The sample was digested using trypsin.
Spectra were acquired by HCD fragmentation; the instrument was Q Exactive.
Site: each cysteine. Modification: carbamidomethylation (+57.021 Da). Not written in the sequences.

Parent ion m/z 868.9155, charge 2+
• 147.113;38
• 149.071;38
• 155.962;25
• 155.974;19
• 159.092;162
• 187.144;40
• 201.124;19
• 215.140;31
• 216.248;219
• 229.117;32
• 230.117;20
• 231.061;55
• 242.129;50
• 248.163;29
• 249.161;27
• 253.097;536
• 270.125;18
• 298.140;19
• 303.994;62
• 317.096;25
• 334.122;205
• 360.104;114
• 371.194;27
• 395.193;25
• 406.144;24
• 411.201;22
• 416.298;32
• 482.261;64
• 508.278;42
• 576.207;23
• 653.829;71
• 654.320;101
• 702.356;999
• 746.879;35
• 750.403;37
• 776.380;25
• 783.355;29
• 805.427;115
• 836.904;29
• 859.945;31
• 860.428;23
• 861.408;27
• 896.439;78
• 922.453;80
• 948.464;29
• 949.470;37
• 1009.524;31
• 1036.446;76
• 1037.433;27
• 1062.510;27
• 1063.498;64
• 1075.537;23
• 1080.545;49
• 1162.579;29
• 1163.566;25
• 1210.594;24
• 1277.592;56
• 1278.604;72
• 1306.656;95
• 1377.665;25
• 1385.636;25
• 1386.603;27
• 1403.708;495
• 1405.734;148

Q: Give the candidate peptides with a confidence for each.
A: WM[Oxidation]PPEAILEGDFSTK
Certainty: 0.99
Runners-up: none found

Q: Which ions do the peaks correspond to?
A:
147.113: y1
248.163: y2
482.261: y4
783.355: y7
896.439: y8
1009.524: y9
1306.656: y12
653.829: y12²⁺
1403.708: y13
702.356: y13²⁺
334.122: b2
270.125: b2-CH4SO
298.140: PEA internal
395.193: PPEA internal
508.278: PPEAI internal
159.092: imm(W)